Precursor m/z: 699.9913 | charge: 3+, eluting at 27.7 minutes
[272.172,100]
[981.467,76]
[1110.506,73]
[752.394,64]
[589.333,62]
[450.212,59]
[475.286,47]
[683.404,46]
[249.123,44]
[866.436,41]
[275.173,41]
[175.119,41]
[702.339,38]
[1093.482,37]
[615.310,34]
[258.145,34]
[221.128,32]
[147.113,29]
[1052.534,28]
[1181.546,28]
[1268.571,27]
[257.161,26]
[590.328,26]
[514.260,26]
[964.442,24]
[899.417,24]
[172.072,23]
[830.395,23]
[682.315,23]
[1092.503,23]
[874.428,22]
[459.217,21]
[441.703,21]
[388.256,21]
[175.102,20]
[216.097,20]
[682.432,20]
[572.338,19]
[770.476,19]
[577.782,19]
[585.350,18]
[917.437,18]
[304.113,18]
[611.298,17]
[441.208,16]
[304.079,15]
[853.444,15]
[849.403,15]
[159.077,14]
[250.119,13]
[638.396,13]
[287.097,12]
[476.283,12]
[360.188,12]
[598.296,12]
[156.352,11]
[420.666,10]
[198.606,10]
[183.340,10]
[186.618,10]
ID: NGDKVTSQSAEDNYNSLQK
Confidence: confident
Formula: C85H136N26O36 | Calculated mass: 2096.9611 Da | Precursor error: -4.3 ppm | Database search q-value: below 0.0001 | Precursor neutral mass: 2096.952 Da | Stretches of unproven order: N1-G2, K4-V5
Peaks accounted for: 147.113 y1, 275.173 y2, 388.256 y3, 475.286 y4, 589.333 y5, 752.394 y6, 866.436 y7, 981.467 y8, 1110.506 y9, 1181.546 y10, 1268.571 y11, 172.072 b2, 287.097 b3, 514.260 b5, 615.310 b6, 702.339 b7, 830.395 b8, 917.437 b9, 459.217 b9^2+, 257.161 y2-H2O, 258.145 y2-NH3, 849.403 y7-NH3, 964.442 y8-NH3, 1092.503 y9-H2O, 1093.482 y9-NH3, 249.123 b5-NH3^2+, 899.417 b9-H2O, 450.212 b9-H2O^2+, 159.077 int. SA, 216.097 int. SQ

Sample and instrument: Taxonomy: Maribacter sp. MAR_2009_72. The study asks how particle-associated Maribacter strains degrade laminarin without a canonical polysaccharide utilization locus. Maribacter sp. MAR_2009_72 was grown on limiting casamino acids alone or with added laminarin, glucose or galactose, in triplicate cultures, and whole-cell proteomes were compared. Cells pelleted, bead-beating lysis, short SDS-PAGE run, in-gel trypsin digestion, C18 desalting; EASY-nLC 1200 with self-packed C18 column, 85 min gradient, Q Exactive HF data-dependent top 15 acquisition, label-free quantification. The sample: strain: MAR_2009_72 (DSM 29384); material: cells; medium: HaHa_100V with 0.3 g/L casamino acids; treatment: galactose; dose: 2 g/L; time: harvest at OD600 0.25. Digested with trypsin. Recorded with HCD fragmentation (instrument: Q Exactive HF).